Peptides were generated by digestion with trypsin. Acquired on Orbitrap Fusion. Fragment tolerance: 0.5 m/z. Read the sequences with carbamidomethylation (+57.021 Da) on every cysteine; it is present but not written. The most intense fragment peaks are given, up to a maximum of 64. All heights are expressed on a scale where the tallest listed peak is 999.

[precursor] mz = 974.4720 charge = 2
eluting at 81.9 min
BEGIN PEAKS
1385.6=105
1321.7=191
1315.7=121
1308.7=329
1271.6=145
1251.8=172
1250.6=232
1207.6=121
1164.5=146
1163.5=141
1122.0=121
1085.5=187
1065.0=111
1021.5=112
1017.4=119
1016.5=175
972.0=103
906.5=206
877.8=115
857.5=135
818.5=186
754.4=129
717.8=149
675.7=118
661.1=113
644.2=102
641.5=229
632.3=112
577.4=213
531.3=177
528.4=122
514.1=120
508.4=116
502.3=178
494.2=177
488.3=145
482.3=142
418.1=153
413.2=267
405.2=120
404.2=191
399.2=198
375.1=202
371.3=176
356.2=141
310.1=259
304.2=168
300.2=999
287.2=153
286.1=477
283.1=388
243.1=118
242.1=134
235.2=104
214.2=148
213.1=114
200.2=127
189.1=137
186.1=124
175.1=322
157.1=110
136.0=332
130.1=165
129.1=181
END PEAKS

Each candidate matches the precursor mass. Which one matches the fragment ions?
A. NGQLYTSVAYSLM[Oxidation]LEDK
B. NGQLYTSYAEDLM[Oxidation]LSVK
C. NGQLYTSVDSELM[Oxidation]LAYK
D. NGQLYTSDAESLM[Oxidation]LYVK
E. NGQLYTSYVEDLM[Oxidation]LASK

The answer is C, NGQLYTSVDSELM[Oxidation]LAYK.

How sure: 0.99
Ions assigned:
| m/z | ion |
|---|---|
| 129.1 | y1-H2O |
| 136.0 | Imm-Y |
| 283.1 | b3-NH3 |
| 300.2 | b3 |
| 310.1 | y2 |
| 413.2 | b4 |
| 494.2 | y4 |
| 641.5 | y5 |
| 754.4 | y6 |
| 1085.5 | y9 |
| 1271.6 | y11 |